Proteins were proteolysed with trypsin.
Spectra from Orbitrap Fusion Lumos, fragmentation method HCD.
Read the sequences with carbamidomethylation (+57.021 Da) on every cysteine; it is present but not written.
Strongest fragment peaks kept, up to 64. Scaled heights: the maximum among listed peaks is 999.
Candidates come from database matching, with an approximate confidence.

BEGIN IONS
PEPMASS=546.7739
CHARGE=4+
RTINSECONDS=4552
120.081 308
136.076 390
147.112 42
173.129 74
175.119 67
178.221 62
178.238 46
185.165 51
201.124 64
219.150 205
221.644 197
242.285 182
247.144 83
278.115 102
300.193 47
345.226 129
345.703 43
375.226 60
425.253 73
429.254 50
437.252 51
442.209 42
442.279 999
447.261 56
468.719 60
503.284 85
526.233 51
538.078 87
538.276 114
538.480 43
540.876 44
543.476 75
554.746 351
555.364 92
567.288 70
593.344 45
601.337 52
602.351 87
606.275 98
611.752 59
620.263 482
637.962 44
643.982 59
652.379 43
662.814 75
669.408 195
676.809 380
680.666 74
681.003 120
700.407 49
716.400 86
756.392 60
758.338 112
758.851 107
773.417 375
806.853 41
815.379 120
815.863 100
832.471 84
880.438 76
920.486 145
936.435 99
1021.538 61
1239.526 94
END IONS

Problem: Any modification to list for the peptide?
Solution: Yes, the peptide is modified: deamidation on N9.

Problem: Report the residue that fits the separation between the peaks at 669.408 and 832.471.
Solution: For a gap of 163.063, the match is tyrosine (Y), with residue mass 163.063.

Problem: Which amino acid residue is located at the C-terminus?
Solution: It is arginine (R).

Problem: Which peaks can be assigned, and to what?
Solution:
175.119  y1
345.226  y3
442.279  y4
221.644  y4^2
555.364  y5
669.408  y6
832.471  y7
936.435  b8
468.719  b8^2
526.233  b9^2
554.746  b10^2
1239.526  b11
620.263  b11^2
676.809  b12^2
758.338  b13^2
425.253  y4-17
652.379  y6-17
611.752  b11-17^2
806.853  b14-17^2
278.115  int YN
120.081  imm. F
136.076  imm. Y

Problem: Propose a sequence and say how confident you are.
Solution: NSHEFHAIN[+0.9840]GMIYNLPGLR (probable)

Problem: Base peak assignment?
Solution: m/z 442.279, ion y4, the last 4 residues (PGLR), charge 1+.

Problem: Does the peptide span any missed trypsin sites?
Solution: The peptide contains none.